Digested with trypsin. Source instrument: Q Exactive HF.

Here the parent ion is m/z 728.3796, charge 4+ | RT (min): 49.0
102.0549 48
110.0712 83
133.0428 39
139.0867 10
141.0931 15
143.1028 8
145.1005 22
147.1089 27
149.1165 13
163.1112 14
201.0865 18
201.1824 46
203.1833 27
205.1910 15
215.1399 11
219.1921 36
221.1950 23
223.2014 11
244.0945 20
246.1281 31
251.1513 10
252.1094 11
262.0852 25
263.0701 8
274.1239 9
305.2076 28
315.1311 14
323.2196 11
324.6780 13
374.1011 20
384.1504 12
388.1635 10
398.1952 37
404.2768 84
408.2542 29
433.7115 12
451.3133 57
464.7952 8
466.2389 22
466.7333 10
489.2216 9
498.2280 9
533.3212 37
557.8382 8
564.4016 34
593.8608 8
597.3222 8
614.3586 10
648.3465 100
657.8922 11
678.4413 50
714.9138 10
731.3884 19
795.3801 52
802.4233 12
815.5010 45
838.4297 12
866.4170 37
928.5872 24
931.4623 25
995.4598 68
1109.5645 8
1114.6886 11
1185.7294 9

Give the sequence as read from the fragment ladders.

Since the precursor at m/z 728.3796 has charge 4+, its neutral mass is 2909.489 Da.

y series from the C-terminal end, starting value H2O + H+ (19.018):
y1 451.3133: +432.2955 = K(+304.21)
y2 564.4016: +113.0883 = L/I
y3 678.4413: +114.0397 = N
y4 815.5010: +137.0597 = H
y5 928.5872: +113.0862 = L/I
y7 1114.6886: +186.1014 = a mass that would fit S + V
y8 1185.7294: +71.0408 = A
Whole peptide (MH+) minus the last y ion: 1724.77 = an unresolved gap

Start at 1.007 (a proton) and follow the b series from the N-terminus:
b1 404.2768: +403.2695 = V with the terminal +304.21
b2 533.3212: +129.0444 = E
b3 648.3465: +115.0253 = D
b4 795.3801: +147.0336 = M(+15.99)
b5 866.4170: +71.0369 = A
b6 995.4598: +129.0428 = E

Across the two ladders, b 995.4598 to the complement of y 1185.7294: 730.31 = an unresolved gap

These steps get as far as (itraq8)-VEDM(ox)AE[730.31]A[186.1014]LHNLK(itraq8), leaving the gaps open. L stands for leucine or isoleucine, which have the same mass.

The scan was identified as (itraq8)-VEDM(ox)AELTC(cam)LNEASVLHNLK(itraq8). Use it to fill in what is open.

LTC(cam)LNE accounts for the 730.31 gap (calc. 730.332).
SV accounts for the 186.1014 gap (calc. 186.100).
Whole peptide: calculated 2909.509 Da, measured 2909.489.

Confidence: very strong, 99%
What each peak is: 451.3133 -> y1 +K(itraq8), 564.4016 -> y2 +L, 678.4413 -> y3 +N, 815.5010 -> y4 +H, 408.2542 -> y4++, 928.5872 -> y5 +L, 464.7952 -> y5++, 1114.6886 -> y7 +SV, 557.8382 -> y7++, 1185.7294 -> y8 +A, 657.8922 -> y9++ +E, 714.9138 -> y10++ +N, 404.2768 -> b1 +(itraq8)-V, 533.3212 -> b2 +E, 648.3465 -> b3 +D, 795.3801 -> b4 +M(ox), 866.4170 -> b5 +A, 995.4598 -> b6 +E, 731.3884 -> b4-CH4SO, 802.4233 -> b5-CH4SO, 931.4623 -> b6-CH4SO, 838.4297 -> a5, 201.0865 -> internal-AE, 215.1399 -> internal-LT, 251.1513 -> internal-LH, 252.1094 -> internal-HN, 262.0852 -> internal-TC(cam), 263.0701 -> internal-DM(ox), 315.1311 -> internal-NEA, 388.1635 -> internal-C(cam)LN, 102.0549 -> immonium E, 110.0712 -> immonium H, 133.0428 -> immonium C(cam)